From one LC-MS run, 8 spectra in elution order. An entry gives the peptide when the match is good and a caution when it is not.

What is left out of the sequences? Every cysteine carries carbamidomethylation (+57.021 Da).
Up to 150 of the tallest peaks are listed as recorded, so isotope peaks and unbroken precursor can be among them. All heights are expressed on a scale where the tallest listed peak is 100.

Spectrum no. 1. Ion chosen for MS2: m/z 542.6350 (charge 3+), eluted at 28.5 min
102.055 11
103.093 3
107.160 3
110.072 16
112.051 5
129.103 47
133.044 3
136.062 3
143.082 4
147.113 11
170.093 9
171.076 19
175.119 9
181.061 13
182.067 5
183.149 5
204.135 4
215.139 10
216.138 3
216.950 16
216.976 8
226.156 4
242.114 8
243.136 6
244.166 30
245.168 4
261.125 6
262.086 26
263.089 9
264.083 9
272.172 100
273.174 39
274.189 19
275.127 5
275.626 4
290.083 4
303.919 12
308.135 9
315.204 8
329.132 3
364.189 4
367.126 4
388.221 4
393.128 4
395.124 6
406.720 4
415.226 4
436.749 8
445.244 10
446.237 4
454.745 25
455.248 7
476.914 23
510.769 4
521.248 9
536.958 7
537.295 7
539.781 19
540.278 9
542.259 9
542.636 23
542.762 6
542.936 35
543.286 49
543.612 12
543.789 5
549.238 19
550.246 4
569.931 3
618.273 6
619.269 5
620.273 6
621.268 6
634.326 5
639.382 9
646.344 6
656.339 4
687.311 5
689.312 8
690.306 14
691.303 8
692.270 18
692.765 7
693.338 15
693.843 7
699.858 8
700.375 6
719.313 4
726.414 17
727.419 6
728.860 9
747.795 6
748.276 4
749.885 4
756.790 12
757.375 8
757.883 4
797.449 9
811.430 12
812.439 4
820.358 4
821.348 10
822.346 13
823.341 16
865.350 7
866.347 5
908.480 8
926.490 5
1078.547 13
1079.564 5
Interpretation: KVSKQEEASGGPLAPK
Certainty: 99%
Share of listed intensity explained: 23%; Bonds covered: 9 of 15; Protein: Vasodilator-stimulated phosphoprotein (Vasp, P70460); Organism: Mus musculus; Residues the ladder does not order: K1-V2, K4-E6, G10-L13
Fragment annotation: 129.103 [y1-H2O], 244.166 [y2], 454.745 [y10-H2O^2], 542.636 [precursor^3], 726.414 [y8], 811.430 [b7-H2O], 102.055 [Imm-E], 147.113 [y1], 639.382 [y7], 797.449 [y9], 908.480 [y10-H2O], 699.858 [y14^2], 315.204 [b3], 455.248 [y10-H2O^2 isotope], 536.958 [precursor-NH3^3], 537.295 [precursor-NH3^3 isotope], 727.419 [y8 isotope], 926.490 [y10], 656.339 [b13^2], 415.226 [b7^2], 245.168 [y2 isotope], 812.439 [b7-H2O isotope], 226.156 [y2-H2O]

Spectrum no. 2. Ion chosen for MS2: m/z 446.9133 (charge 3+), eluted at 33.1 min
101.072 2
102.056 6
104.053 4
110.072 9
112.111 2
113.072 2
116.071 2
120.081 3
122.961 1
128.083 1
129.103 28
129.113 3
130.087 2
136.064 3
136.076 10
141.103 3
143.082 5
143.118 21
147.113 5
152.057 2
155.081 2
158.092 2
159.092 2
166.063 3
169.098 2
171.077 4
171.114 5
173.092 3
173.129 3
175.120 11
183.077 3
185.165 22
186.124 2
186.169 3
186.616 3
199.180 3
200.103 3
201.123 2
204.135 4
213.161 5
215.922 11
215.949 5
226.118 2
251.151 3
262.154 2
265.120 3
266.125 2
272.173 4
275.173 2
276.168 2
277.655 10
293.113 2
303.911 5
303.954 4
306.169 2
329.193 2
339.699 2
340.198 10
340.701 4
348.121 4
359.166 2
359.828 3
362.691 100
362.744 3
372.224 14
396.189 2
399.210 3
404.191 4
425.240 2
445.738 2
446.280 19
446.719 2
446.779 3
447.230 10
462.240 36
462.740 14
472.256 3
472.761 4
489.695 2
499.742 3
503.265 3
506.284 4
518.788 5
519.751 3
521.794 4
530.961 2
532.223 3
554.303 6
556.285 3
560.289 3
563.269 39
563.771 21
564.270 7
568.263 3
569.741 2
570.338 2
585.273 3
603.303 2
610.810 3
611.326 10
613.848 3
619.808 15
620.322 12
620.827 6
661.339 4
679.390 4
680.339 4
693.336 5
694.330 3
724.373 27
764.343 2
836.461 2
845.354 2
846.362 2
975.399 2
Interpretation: VKIHEATGMPAGK
Certainty: 90%
Share of listed intensity explained: 18%; Bonds covered: 10 of 12; Protein: Splicing factor 3A subunit 1 (Sf3a1, Q8K4Z5); Organism: Mus musculus; Residues the ladder does not order: H4-A6
Fragment annotation: 129.103 [y1-H2O], 372.224 [y4], 620.322 [y12^2], 611.326 [y12-H2O^2], 110.072 [Imm-H], 620.827 [y12^2 isotope], 102.056 [Imm-E], 147.113 [y1], 204.135 [y2], 104.053 [Imm-M], 661.339 [y7], 186.616 [y4^2], 499.742 [y10^2], 556.285 [y11^2], 560.289 [y6], 503.265 [y5], 836.461 [b8], 275.173 [y3], 130.087 [y1-NH3], 339.699 [b6^2], 186.124 [y2-H2O]

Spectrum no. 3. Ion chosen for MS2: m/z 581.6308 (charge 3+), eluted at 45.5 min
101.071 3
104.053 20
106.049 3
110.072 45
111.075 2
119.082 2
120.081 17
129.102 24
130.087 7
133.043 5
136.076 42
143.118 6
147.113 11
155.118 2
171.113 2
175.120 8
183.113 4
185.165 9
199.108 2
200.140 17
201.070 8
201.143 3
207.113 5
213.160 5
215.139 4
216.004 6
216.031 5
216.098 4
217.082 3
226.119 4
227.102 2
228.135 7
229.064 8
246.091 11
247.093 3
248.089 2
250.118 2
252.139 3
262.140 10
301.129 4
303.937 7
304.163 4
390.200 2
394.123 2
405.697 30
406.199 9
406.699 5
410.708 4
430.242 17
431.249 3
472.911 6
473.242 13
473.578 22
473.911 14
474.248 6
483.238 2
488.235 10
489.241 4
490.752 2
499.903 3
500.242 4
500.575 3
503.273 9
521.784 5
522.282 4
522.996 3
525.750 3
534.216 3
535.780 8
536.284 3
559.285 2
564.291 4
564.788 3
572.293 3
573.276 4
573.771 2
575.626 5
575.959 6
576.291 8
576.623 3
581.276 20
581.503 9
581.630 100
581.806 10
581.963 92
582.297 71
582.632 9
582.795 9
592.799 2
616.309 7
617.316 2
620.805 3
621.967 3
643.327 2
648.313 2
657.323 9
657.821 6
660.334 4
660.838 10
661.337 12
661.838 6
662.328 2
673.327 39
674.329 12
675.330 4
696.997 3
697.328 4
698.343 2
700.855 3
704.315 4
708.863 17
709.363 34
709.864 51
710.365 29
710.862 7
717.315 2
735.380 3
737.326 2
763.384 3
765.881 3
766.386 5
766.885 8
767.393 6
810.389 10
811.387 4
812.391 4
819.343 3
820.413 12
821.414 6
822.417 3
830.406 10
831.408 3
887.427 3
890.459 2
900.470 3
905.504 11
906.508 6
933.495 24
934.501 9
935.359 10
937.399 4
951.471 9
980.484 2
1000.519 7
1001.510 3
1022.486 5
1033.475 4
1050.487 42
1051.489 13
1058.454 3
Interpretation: RAFQPYGLHGGEPGTR
Certainty: 99%
Share of listed intensity explained: 49%; Bonds covered: 9 of 15; Protein: 5-oxoprolinase (Oplah, Q8K010); Organism: Mus musculus; Residues the ladder does not order: R1-Q4, P5-Y6, P13-T15
Fragment annotation: 581.630 [precursor^3], 581.963 [precursor^3 isotope], 582.297 [precursor^3 2nd isotope], 110.072 [Imm-H], 136.076 [Imm-Y], 673.327 [y7], 405.697 [y8^2], 933.495 [b8], 430.242 [y4], 120.081 [Imm-F], 674.329 [y7 isotope], 820.413 [b7], 905.504 [a8], 810.389 [y8], 657.323 [b12^2], 503.273 [b4], 934.501 [b8 isotope], 582.632 [precursor^3 3rd isotope], 406.199 [y8^2 isotope], 175.120 [y1], 535.780 [b9^2], 576.291 [precursor-NH3^3 isotope], 616.309 [y6], 575.959 [precursor-NH3^3], 657.821 [b12^2 isotope], 821.414 [b7 isotope], 906.508 [a8 isotope], 406.699 [y8^2 2nd isotope], 575.626 [precursor-H2O^3], 207.113 [y4-NH3^2], 811.387 [y8 isotope], 564.291 [b10^2], 410.708 [b7^2], 675.330 [y7 2nd isotope], 812.391 [y8 2nd isotope], 763.384 [b6], 576.623 [precursor-NH3^3 2nd isotope], 822.417 [b7 2nd isotope], 252.139 [b4^2], 536.284 [b9^2 isotope], 431.249 [y4 isotope], 101.071 [Imm-Q], 564.788 [b10^2 isotope], 620.805 [y12^2], 980.484 [y10], 648.313 [b12-H2O^2], 490.752 [y10^2], 617.316 [y6 isotope], 111.075 [Imm-H isotope], 592.799 [b11^2], 559.285 [y5]

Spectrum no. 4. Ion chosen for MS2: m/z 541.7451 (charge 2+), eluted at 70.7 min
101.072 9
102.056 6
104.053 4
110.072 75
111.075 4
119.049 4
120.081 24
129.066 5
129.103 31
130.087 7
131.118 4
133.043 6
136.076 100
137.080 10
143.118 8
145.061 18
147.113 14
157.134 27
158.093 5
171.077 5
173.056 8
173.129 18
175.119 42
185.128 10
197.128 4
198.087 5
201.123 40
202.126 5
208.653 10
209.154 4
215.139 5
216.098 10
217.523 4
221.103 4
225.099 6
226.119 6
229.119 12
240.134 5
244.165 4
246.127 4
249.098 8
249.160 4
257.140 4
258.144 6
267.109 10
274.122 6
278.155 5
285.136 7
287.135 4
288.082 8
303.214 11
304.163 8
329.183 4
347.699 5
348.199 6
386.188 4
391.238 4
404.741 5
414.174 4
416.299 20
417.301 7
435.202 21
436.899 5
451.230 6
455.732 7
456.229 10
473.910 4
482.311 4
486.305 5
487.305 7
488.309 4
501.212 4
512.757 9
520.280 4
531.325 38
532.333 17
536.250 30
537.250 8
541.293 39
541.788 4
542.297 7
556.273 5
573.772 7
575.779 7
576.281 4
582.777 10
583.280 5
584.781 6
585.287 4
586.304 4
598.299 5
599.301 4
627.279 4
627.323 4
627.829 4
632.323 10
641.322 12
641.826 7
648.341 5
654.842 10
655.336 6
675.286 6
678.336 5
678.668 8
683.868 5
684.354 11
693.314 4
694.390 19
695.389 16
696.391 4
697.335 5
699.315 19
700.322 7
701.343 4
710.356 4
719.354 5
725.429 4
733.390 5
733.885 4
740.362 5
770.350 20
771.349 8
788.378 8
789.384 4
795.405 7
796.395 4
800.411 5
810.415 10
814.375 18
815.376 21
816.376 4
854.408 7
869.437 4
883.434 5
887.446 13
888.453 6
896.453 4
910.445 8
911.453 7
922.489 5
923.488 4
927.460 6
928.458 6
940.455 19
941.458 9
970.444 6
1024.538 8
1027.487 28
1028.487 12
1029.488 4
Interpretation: DGDFQELMK
Certainty: 90%
Share of listed intensity explained: 12%; Bonds covered: 7 of 8; Protein: Mediator of RNA polymerase II transcription subunit 4 (Med4, Q9CQA5); Organism: Mus musculus; Residues the ladder does not order: D1-G2
Fragment annotation: 129.103 [y1-H2O], 120.081 [Imm-F], 145.061 [a2], 147.113 [y1], 101.072 [Imm-Q], 288.082 [b3], 173.056 [b2], 910.445 [y7], 911.453 [y7 isotope], 795.405 [y6], 130.087 [y1-NH3], 102.056 [Imm-E], 278.155 [y2], 648.341 [y5], 520.280 [y4], 391.238 [y3], 104.053 [Imm-M]
Likely interfering peptide: ISGASEKDIVHSGLAYTMER (4+, m/z 541.77): 175.119 [y1], 201.123 [b2], 258.144 [b3], 304.163 [y2], 329.183 [b4], 435.202 [y3], 536.250 [y4], 699.315 [y5], 770.350 [y6], 788.378 [b8], 883.434 [y7], 940.455 [y8], 1027.487 [y9]

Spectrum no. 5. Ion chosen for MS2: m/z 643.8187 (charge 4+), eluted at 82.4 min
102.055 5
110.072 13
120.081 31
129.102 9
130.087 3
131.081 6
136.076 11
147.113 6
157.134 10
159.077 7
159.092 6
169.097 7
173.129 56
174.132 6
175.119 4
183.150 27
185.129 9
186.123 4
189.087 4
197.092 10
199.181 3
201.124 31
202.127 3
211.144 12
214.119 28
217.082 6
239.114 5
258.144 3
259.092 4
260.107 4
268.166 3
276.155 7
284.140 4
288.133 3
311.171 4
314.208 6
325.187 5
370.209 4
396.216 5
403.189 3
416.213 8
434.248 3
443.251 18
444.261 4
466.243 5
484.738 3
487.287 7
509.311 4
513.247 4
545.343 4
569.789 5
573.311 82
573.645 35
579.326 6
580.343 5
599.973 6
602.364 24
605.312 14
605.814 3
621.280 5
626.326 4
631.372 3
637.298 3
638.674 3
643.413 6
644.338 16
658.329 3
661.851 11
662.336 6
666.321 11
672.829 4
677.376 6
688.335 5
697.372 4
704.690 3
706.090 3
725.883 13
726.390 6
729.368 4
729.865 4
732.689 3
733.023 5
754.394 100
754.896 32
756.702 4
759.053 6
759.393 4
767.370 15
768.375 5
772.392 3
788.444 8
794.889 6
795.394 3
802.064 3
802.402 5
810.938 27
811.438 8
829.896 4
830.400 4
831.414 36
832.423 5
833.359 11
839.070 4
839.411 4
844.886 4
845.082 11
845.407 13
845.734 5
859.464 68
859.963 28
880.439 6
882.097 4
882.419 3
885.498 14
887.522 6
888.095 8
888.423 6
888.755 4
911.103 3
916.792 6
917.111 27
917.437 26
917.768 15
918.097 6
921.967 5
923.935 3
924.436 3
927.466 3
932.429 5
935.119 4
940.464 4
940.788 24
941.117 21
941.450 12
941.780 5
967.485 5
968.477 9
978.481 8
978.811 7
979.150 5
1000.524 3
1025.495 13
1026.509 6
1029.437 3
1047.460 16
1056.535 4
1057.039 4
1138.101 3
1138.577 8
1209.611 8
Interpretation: THNILFSTDYETHEFHLPSGVK
Certainty: 90%
Share of listed intensity explained: 9%; Bonds covered: 10 of 21; Residues the ladder does not order: T1-H2, N3-I4, S7-T8, Y10-E11, T12-E14, F15-L17, P18-V21
Fragment annotation: 120.081 [Imm-F], 110.072 [Imm-H], 136.076 [Imm-Y], 129.102 [y1-H2O], 487.287 [y5], 579.326 [b5], 147.113 [y1], 466.243 [b4], 239.114 [b2], 102.055 [Imm-E], 830.400 [y14^2 isotope], 844.886 [b14^2], 829.896 [y14^2], 626.326 [y11^2], 923.935 [y16^2], 772.392 [y13^2], 924.436 [y16^2 isotope], 434.248 [y8-NH3^2], 130.087 [y1-NH3]
Likely interfering peptide: VNPLGGAIALGHPLGCTGAR (3+, m/z 644.35): 175.119 [y1], 214.119 [b2], 311.171 [b3], 621.280 [y6], 831.414 [y8], 968.477 [y9], 1025.495 [y10], 1138.577 [y11], 1209.611 [y12]

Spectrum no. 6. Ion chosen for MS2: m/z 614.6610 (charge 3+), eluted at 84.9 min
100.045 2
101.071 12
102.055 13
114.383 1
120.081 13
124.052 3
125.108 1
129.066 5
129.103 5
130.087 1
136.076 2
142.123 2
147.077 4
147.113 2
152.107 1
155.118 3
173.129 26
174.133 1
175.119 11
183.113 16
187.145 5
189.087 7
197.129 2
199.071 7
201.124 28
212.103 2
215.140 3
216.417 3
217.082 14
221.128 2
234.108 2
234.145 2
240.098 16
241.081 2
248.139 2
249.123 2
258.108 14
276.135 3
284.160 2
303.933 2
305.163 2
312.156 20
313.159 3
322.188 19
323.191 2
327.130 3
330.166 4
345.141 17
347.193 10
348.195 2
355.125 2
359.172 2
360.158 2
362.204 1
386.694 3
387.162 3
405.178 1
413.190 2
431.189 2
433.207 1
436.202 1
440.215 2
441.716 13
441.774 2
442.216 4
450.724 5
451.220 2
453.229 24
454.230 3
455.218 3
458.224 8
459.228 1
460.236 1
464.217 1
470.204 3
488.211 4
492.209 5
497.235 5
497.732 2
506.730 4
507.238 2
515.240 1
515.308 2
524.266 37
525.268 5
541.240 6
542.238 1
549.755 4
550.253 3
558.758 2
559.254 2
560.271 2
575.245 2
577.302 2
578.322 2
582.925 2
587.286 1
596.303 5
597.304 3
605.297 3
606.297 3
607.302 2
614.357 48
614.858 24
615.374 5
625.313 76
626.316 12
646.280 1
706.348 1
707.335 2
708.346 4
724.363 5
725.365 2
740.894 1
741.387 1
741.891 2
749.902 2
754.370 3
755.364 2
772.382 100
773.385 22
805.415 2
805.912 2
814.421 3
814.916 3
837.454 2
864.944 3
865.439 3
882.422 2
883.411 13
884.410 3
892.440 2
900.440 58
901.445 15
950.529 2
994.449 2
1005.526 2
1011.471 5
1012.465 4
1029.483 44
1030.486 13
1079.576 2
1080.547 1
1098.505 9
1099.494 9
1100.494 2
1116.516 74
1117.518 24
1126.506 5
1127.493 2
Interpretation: LTEQYKELLQSFQSK
Certainty: 90%
Share of listed intensity explained: 10%; Bonds covered: 11 of 14; Protein: Clusterin (Clu, Q06890); Organism: Mus musculus; Residues the ladder does not order: Q4-K6, S11-F12
Fragment annotation: 102.055 [Imm-E], 120.081 [Imm-F], 101.071 [Imm-Q], 187.145 [a2], 596.303 [y5], 129.103 [y1-H2O], 724.363 [y6], 865.439 [y14^2 isotope], 215.140 [b2], 814.421 [y13^2], 597.304 [y5 isotope], 864.944 [y14^2], 814.916 [y13^2 isotope], 455.218 [b4-NH3], 707.335 [y6-NH3], 197.129 [b2-H2O], 234.145 [y2], 136.076 [Imm-Y], 805.415 [y13-H2O^2], 837.454 [y7], 1079.576 [y9], 147.113 [y1], 1005.526 [b8], 725.365 [y6 isotope], 749.902 [y12^2], 892.440 [b7], 950.529 [y8], 805.912 [y13-H2O^2 isotope], 740.894 [b12^2], 362.204 [y3], 706.348 [y6-H2O], 130.087 [y1-NH3]

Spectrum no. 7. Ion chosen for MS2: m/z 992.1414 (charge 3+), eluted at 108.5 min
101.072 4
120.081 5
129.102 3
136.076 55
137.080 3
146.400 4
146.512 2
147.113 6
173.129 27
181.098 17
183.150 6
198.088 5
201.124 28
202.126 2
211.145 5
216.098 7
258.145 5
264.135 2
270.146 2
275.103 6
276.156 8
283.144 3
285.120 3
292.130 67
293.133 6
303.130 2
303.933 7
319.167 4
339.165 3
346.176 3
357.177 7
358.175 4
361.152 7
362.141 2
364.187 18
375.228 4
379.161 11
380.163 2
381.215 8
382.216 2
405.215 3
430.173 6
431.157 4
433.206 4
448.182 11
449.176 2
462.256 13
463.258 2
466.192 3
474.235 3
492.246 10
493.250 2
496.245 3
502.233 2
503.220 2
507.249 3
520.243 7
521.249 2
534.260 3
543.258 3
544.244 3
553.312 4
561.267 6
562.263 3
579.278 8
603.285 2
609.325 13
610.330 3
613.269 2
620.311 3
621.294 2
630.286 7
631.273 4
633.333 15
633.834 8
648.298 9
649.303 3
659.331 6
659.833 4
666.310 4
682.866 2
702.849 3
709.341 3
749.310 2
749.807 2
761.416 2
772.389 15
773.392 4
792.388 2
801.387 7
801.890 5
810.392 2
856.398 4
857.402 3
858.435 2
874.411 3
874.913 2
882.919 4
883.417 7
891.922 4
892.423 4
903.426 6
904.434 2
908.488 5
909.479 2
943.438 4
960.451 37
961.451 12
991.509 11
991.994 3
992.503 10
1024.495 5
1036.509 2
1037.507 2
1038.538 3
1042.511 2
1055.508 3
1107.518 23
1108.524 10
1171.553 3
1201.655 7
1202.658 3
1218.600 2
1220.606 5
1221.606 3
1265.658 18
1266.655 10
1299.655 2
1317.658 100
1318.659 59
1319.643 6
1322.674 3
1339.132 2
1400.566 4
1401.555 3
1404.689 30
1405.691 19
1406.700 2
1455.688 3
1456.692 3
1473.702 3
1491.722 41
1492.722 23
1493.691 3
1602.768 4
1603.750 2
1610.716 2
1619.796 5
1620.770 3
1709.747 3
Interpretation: DISVLQCHGDCDPLVPLM[+15.9949]FGSLTVER
Certainty: 60%
Fragment annotation: 960.451 [b17^2], 201.124 [a2], 1107.518 [b19^2], 1265.658 [y11], 633.333 [y11^2], 1266.655 [y11 isotope], 381.215 [y7^2], 633.834 [y11^2 isotope], 1201.655 [y11-CH4SO], 908.488 [y8], 120.081 [Imm-F], 101.072 [Imm-Q], 1400.566 [b12], 1202.658 [y11-CH4SO isotope], 1055.508 [y9], 1709.747 [b15], 749.310 [b13^2], 761.416 [y7], 1610.716 [b14], 202.126 [a2 isotope], 682.866 [y12^2], 1037.507 [y9-H2O], 749.807 [b13^2 isotope]
Likely interfering peptide: SIYQSSPLFGMYFSVEK (2+, m/z 991.98): 147.113 [y1], 276.156 [y2], 364.187 [b3], 462.256 [y4], 492.246 [b4], 579.278 [b5], 609.325 [y5], 666.310 [b6], 772.389 [y6], 903.426 [y7], 1220.606 [y10], 1317.658 [y11], 1404.689 [y12], 1491.722 [y13]

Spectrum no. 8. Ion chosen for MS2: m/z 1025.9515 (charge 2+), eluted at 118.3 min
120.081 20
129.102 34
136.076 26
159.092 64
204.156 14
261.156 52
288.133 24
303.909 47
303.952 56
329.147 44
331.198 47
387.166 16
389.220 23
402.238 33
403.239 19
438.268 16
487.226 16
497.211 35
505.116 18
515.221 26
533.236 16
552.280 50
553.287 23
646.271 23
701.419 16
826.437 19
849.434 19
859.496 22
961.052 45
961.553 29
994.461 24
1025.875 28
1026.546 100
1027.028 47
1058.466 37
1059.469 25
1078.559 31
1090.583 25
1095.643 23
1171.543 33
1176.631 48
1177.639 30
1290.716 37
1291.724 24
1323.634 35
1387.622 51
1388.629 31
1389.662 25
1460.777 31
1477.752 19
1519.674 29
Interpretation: SGTTWMSEIMDM[+15.9949]IYQGGK
Certainty: 60%
Other candidates: SGTTWMSEIM[+15.9949]DMIYQGGK (confidence 25%)
Protein: Sulfotransferase (Sult1a1, E9QNL5); Organism: Mus musculus
Fragment annotation (first sequence): 159.092 [Imm-W], 261.156 [y3], 1387.622 [y12], 552.280 [y5], 329.147 [b4-H2O], 1058.466 [y9], 1323.634 [y12-CH4SO], 129.102 [y1-H2O], 1171.543 [y10], 1388.629 [y12 isotope], 515.221 [b5-H2O], 136.076 [Imm-Y], 1059.469 [y9 isotope], 994.461 [y9-CH4SO], 553.287 [y5 isotope], 646.271 [b6-H2O], 389.220 [y4], 533.236 [b5]

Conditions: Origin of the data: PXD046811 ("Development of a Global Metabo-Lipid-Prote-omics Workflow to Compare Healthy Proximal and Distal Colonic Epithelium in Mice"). The sample comes from Mus musculus. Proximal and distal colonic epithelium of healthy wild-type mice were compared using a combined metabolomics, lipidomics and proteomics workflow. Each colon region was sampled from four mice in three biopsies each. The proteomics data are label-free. The sample: genotype: wild type; health: healthy. For digestion, trypsin was used. MS instrument: Q Exactive HF-X | fragmentation: HCD.